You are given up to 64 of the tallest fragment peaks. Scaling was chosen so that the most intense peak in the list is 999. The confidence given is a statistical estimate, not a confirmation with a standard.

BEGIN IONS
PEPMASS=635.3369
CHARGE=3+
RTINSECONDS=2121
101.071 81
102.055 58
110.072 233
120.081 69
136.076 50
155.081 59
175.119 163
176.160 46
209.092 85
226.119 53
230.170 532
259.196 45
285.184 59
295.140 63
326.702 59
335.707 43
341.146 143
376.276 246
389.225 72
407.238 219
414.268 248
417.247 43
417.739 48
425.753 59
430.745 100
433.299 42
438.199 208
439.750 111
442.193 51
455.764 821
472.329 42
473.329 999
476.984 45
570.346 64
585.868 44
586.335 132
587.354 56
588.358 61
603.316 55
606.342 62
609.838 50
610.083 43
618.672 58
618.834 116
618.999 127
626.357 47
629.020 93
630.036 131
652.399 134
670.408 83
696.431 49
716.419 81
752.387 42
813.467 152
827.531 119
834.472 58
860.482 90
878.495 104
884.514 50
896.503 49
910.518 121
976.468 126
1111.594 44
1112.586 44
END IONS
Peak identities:
ion	m/z
y1	376.28
y2	473.33
y3	588.36
y5	716.42
y6	813.47
y6²⁺	407.24
y7	910.52
y7²⁺	455.76
y3-H2O	570.35
b4-H3PO4	438.20
b6-H3PO4	896.50
b6-H2O	976.47
b10-H3PO4²⁺	609.84
int(PG)	155.08
int(PGA)	226.12
int(PGAD)	341.15
int(PNK[+229.1629]T)	670.41
intact tag	230.17
Peptide candidates:
1) [+42.0106]-TT[+79.9663]PNK[+229.1629]TPPGADPK[+229.1629] (probable, 85%)
2) [+42.0106]-T[+79.9663]TPNK[+229.1629]TPPGADPK[+229.1629] (outside chance, 15%)
The site of the modification is ambiguous.
Mods: acetylation on the N-terminus, phosphorylation on T2, a TMT 6/10/11-plex tag on K5 and a TMT 6/10/11-plex tag on K13
Explained intensity: 53%
Protein's organism: Mus musculus
Order taken from the database: T1-T6, G9-A10

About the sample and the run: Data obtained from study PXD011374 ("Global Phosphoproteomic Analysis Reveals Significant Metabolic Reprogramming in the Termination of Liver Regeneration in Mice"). Organism: Mus musculus. Liver lysed in 8 M urea, reduced, alkylated and trypsin-digested. Peptides TMT-labelled and pooled, fractionated by high-pH reverse-phase HPLC into 12 fractions, IMAC phosphopeptide enrichment, then LC-MS/MS on a Q Exactive Plus. Sample conditions: material: liver; extract: phosphopeptides (IMAC enrichment). Proteolytic enzyme: trypsin. Fragment spectra were generated by HCD and measured on Q Exactive Plus.